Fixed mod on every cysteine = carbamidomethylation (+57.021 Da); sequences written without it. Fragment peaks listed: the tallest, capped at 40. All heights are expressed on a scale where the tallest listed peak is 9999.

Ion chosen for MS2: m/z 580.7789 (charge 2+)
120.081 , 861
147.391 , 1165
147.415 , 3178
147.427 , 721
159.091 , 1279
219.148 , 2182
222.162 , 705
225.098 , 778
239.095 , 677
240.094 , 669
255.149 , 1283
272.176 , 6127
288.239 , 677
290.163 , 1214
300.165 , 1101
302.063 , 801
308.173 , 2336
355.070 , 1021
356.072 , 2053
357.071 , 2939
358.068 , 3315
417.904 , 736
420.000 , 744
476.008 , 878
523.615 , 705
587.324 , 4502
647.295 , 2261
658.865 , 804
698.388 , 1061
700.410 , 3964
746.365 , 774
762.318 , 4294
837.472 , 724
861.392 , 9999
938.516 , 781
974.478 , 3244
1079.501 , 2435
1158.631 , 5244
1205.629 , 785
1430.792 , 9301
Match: WLVDSQCPR, near certain, 99%
PTMs: only the fixed ones
Chemical formula: C50H77N15O15S
Calculated mass: 1159.5444 Da
Error: -1.0 ppm
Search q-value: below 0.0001
Protein match: Uncharacterized protein LOC118276698 isoform X1 (LOC118276698, A0A9R0DZ17)
Taxon: Spodoptera frugiperda
Peak identities: y7 (861.392); y2 (272.176); y6 (762.318); y8 (974.478); y5 (647.295); y2-NH3 (255.149); imm(W) (159.091); b2 (300.165)

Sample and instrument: The study's record names Spodoptera frugiperda and Trichoplusia ni. Sample conditions: strain: High Five; material: cells; extract: tryptic peptides, high pH reversed-phase prefractionated; method: MaxQuant Andromeda peak list, HCD FTMS. Proteins were subjected to digestion with trypsin. Note that fragments of known charge are reported as if singly charged.